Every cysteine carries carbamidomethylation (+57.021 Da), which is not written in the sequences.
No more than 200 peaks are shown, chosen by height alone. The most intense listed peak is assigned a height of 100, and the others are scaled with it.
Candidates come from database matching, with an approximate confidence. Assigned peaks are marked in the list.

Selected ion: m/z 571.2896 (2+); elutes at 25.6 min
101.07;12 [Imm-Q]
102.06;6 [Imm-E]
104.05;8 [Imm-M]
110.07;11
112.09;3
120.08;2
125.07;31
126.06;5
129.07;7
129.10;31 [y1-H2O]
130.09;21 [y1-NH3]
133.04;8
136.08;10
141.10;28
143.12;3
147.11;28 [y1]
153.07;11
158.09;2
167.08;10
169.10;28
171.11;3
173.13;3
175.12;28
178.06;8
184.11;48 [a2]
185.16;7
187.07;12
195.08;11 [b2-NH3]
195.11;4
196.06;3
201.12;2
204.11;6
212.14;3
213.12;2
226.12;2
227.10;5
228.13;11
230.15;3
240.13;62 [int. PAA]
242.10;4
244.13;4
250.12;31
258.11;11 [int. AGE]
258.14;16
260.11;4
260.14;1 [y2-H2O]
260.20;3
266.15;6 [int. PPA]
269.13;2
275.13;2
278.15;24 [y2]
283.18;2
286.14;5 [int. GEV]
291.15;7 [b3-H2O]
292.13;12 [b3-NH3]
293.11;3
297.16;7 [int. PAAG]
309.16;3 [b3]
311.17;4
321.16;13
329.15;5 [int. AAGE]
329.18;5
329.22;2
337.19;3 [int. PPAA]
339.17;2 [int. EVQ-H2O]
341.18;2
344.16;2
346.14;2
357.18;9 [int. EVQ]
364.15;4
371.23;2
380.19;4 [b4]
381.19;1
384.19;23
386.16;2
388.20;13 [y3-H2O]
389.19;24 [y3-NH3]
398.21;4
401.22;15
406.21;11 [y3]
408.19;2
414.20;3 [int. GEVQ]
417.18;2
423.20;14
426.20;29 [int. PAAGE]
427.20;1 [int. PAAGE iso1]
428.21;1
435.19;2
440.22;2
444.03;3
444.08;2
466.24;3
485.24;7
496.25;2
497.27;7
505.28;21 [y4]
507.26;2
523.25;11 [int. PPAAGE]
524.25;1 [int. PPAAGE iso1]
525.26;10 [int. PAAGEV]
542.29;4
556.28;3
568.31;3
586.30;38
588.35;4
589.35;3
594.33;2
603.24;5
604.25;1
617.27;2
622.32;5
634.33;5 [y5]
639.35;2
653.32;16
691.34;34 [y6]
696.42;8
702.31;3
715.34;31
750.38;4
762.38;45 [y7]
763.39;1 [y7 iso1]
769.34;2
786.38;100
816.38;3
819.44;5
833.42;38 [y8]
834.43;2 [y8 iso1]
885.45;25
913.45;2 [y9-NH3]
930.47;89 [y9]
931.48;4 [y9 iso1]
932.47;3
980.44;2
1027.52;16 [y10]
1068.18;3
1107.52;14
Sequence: NPPAAGEVQMK
P(correct): 0.99
Could also be: -
Modified residues: none
Formula: C48H80N14O16S
Backbone bonds with an ion: 10 of 10
Protein match: Sulfatase-modifying factor enzyme-like domain-containing protein (HMPREF9195_00702, A0AA87NV59)
Neutral mass: 1140.565 Da

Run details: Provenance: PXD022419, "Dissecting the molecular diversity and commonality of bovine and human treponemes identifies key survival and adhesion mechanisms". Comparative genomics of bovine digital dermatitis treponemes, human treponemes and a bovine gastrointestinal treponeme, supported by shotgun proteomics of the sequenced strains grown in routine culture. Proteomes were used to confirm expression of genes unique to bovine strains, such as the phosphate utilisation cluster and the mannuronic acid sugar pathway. The sample: material: cell pellet. The enzyme used for digestion was trypsin. Measured on Q Exactive.